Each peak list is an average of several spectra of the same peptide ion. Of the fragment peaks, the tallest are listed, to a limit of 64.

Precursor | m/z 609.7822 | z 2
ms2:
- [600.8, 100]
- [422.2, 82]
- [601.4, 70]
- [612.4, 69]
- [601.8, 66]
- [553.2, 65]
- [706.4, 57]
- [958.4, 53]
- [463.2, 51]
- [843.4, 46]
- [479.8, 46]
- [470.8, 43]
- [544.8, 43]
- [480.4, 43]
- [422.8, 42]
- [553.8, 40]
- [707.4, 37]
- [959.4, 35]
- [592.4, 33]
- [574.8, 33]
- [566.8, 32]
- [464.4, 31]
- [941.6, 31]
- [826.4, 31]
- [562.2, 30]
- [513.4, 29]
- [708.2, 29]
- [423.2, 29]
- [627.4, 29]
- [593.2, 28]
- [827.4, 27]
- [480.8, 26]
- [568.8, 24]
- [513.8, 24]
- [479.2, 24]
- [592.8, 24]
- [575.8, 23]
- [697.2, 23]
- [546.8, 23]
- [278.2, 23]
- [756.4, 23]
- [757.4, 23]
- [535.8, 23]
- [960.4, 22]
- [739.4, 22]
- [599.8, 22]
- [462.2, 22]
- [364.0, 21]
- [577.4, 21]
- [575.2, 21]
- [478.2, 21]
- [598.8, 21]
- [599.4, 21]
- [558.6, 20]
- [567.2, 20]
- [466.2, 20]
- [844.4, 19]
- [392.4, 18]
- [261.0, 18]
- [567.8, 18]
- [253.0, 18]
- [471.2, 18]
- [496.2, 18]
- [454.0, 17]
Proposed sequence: IFDHNEANMK (99%)
Modifications: none
Monoisotopic mass: 1217.5499 Da
Intensity explained: 37%
Order not shown by the fragments: M9-K10
Interpreted peaks: 278.2: y2 | 392.4: y3 | 422.2: y7++ | 463.2: y4 | 479.8: y8++ | 513.4: b4 | 553.2: y9++ | 592.4: y5 | 600.8: p-H2O++ | 627.4: b5 | 706.4: y6 | 739.4: b6-NH3 | 756.4: b6 | 843.4: y7 | 844.4: y7 13C | 941.6: b8 | 958.4: y8 | 959.4: y8 13C

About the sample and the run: The sample comes from Danio rerio. Fragmentation type: CID. Fragment masses are of low resolution, good to about 0.5 m/z.